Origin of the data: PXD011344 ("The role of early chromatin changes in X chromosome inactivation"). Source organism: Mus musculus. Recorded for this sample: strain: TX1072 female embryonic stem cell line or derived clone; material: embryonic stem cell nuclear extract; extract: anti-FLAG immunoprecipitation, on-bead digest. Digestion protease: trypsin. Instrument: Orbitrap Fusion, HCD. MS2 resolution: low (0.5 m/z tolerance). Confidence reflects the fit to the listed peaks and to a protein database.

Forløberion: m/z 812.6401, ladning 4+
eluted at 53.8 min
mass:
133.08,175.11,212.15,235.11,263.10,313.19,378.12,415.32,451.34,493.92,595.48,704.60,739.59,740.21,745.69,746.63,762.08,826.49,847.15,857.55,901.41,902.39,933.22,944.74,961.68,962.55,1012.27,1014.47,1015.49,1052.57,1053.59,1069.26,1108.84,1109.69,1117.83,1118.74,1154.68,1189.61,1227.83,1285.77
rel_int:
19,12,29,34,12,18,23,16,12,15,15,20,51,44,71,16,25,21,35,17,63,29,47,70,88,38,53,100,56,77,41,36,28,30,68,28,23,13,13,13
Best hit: SSGFHQQELPNTGGDAVDAFHPEPVVQEVR
Match confidence: good
Mods: none
Chemical formula: C141H211N41O48
Precursor error: -0.5 ppm
Explained intensity: 62%
Bonds covered: 12 of 29
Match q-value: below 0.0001
Protein match: Centrosome-associated protein ALMS1 (Alms1, Q8K4E0)
Residues: 1110-1139
Precursor neutral mass: 3246.531 Da
Stretches of unproven order: S1-E8, G14-D15, A16-V17, A19-F20, P22-E23, P24-R30
Ion assignments: 175.11 is y1 or b2; 451.34 is b8²⁺; 595.48 is y10²⁺; 704.60 is y12²⁺; 745.69 is y21³⁺; 762.08 is y13²⁺; 826.49 is y7; 847.15 is y15²⁺; 901.41 is b8; 902.39 is b8+i; 933.22 is y17²⁺; 961.68 is y18²⁺; 1012.27 is y19²⁺; 1014.47 is b9; 1015.49 is b9+i; 1052.57 is y9; 1053.59 is y9+i; 1069.26 is y20²⁺; 1117.83 is y21²⁺; 1189.61 is y10